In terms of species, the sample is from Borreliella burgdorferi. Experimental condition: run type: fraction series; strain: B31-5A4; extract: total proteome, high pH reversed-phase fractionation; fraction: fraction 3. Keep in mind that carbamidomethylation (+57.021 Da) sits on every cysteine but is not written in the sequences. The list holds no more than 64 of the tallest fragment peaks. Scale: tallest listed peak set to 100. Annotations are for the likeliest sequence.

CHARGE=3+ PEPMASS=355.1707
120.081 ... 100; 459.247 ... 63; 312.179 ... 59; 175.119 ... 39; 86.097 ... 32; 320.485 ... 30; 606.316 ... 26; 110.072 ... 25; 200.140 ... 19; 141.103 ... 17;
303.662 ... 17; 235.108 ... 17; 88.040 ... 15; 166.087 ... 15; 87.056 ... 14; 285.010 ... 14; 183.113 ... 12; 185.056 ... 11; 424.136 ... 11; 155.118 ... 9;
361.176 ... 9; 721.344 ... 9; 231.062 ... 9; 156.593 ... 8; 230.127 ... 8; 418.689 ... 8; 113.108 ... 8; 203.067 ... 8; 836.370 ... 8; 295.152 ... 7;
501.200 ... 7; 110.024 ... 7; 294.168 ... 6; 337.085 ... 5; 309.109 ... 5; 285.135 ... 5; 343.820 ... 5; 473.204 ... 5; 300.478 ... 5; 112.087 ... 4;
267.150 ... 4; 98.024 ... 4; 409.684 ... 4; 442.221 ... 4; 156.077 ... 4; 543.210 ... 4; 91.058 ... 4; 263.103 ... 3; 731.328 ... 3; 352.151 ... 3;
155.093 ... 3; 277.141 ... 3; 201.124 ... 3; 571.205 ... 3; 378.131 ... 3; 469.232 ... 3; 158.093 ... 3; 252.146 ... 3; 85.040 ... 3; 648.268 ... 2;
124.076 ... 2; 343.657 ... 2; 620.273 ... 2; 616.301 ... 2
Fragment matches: {"imm(N)": 87.056, "imm(D)": 88.040, "imm(F)": 120.081, "a2": 200.140, "y4++": 230.127, "y5-NH3++": 295.152, "y5++": 303.662, "y6++": 361.176, "N[Deamidated]DF internal": 378.131, "y7-H2O++": 409.684, "y7++": 418.689, "y4-NH3": 442.221, "y4": 459.247, "y5": 606.316, "y6": 721.344, "y7": 836.370}
Candidate: [Acetyl]-GKN[Deamidated]DFTNPK
Estimated probability: 0.70